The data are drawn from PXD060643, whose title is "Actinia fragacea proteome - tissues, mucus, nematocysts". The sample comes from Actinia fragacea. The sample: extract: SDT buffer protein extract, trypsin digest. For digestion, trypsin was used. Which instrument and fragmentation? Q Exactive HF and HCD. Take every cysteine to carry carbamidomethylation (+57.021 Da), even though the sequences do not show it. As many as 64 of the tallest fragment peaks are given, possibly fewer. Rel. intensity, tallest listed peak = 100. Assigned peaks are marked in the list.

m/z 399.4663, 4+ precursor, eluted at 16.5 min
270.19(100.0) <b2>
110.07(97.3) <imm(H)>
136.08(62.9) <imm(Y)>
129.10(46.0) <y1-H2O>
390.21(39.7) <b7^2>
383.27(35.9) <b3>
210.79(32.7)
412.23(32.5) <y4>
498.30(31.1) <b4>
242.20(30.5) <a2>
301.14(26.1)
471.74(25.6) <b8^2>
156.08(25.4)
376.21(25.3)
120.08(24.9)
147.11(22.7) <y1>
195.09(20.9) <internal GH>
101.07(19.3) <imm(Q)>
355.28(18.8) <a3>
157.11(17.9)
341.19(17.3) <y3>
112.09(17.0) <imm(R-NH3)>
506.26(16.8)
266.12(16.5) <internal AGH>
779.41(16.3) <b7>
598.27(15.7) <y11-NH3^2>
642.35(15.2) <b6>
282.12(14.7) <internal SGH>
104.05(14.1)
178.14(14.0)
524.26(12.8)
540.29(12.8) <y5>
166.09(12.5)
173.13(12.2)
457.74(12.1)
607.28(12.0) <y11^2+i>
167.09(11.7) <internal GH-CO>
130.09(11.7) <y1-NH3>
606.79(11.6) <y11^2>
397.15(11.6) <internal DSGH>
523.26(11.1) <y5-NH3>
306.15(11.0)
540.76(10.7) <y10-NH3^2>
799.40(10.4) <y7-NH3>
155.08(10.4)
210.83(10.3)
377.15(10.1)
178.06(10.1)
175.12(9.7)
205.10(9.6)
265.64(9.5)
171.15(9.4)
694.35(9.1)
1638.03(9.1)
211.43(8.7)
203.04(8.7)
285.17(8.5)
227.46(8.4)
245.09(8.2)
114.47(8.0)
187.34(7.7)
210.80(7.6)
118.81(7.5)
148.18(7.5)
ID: RLIDSGHYIQAGHK, probability 0.99
PTMs: none; Formula: C70H111N23O20; Theoretical neutral mass: 1593.8376 Da; Intensity explained: 65%; Cleavages seen: 10 of 13; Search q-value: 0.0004; Measured neutral mass: 1593.836 Da; Residues the ladder does not order: R1-L2, S5-G6, G12-H13